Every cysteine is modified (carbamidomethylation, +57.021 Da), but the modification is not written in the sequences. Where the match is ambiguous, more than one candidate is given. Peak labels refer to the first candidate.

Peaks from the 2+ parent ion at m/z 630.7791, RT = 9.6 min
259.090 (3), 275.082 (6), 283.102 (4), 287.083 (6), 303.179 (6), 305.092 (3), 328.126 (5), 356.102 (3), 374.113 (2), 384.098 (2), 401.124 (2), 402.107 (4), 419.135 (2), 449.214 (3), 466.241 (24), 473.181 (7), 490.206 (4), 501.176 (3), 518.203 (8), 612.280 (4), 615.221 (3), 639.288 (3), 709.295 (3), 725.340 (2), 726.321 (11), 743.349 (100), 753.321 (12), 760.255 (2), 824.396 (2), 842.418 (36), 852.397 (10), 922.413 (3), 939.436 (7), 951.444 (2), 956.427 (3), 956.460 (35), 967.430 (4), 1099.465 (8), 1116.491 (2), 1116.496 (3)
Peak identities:
275.082,int CN
287.083,b3-H2O
303.179,y2
305.092,b3
401.124,b4-H2O
402.107,b4-NH3
419.135,b4
449.214,y3-NH3
466.241,y3
490.206,a5
501.176,b5-NH3
518.203,b5
612.280,y4-NH3
615.221,b6-NH3
726.321,y5-NH3
743.349,y5
842.418,y6
939.436,y7-NH3
956.460,y7
1099.465,y8-NH3
1116.491,y8
Peptide: GSCNVNYYQR - almost certain, 99%
Mods: only the fixed ones; Formula: C52H77N17O18S; Precursor mass error: +6.6 ppm; Matched intensity: 78%; Backbone bonds with an ion: 6 of 9; Precursor neutral mass: 1259.544 Da; Residues whose order the peaks leave open: G1-S2, N6-Y7, Q9-R10

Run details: Cleaved with trypsin. Instrument of acquisition: timsTOF Pro.